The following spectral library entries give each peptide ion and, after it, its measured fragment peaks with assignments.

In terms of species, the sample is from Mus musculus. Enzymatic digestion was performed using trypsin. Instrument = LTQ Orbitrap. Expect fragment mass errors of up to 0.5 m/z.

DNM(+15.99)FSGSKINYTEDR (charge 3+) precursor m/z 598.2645
230.19 5 b2+
290.06 8 y2+
360.23 5
377.12 16 b3+
386.54 5
399.40 11 y6++
419.21 10 y3+
431.87 6
455.46 10
460.61 5
467.30 5
479.17 30
480.03 8
482.39 6
484.99 9
490.11 7
496.08 6
498.87 6 b9++
501.02 5
503.62 10
504.70 9
512.39 5
516.35 8
519.63 13 y8++
520.32 22 y4+
521.21 7 y4+ isotope
521.97 17
522.58 11
523.91 9
524.55 7
525.35 6
527.08 5
531.50 5
538.35 5
539.02 5
541.90 6
542.74 6
546.55 9
547.30 11
548.32 10
552.03 6
554.56 5
555.94 13 b10++
560.08 8
562.61 6
563.61 12 y9++
565.29 9
566.36 16
568.83 5
571.43 29
574.60 8
575.44 21
576.33 16
577.42 18
578.43 7
579.08 14
580.27 22
581.10 29
582.96 18
584.14 9
585.09 5
585.95 19
586.96 97
587.95 14
588.58 47
589.66 23
590.77 8
591.74 9 y10++
626.70 9
628.54 12
634.41 5
635.56 100 y11++
636.71 9
637.51 9
660.59 5
682.46 5
683.23 15 y5+
684.38 7 y5+ isotope
688.41 7
700.31 11
701.03 5
708.91 59 y12++
709.71 68
711.29 5
735.04 5
738.77 9
743.74 6
754.98 7
774.28 8
782.63 41 y13++
783.61 6
797.34 23 y6+
798.50 13 y6+ isotope
831.65 7
832.64 5
844.71 6
845.68 5
894.73 5
910.55 5 y7+
996.54 6 b9+
Estimated confidence: near certain

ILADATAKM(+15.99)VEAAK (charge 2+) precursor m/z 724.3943
289.18 5 y3+
456.18 4
460.57 3
477.33 5
486.42 4
501.00 4
517.60 6
518.41 13 y10++
543.24 5
575.93 11 y11++
577.52 5
579.46 11
594.58 4
600.47 6
611.46 20 y12++
612.20 7
614.50 4
616.15 6
631.06 6
633.88 5
636.28 4
637.21 4
639.41 6
644.87 4
646.51 3
648.73 4
651.12 3
656.31 4 b7+
658.69 4
659.46 4
663.40 4
664.46 9 y6+
665.47 4 y6+ isotope
668.07 9 y13++
668.91 3
670.43 9
671.63 5
673.96 4
678.57 5
679.34 7
680.28 5
683.32 5
684.23 10
687.68 4
688.52 8
689.24 5
690.02 7
691.80 22
692.45 100
693.21 92
694.39 6
695.57 5
696.86 6
697.98 8
699.01 4
700.17 4
700.98 5
702.91 16
705.14 26
705.80 4
706.50 25
707.55 14
708.49 11
711.65 4
712.56 7
714.18 37
715.43 38 p-H2O++
716.17 17
717.26 4
764.31 5
792.38 4 y7+
793.60 6
799.41 5
807.46 4
808.50 6
843.14 22
844.12 9
844.99 3
863.25 8
889.67 4
892.89 13
940.85 3
949.32 4
950.21 6
964.41 8
965.49 5
971.62 4
1013.47 9 b10-NH3+
1014.68 4
1030.43 5 b10+
1035.41 7
1126.45 5
1159.62 6 b11+
1160.65 5 b11+ isotope
1197.54 6
1198.50 3
1221.47 5
1230.69 4 b12+
1301.74 7 b13+
1302.66 5 b13+ isotope
Estimated confidence: near certain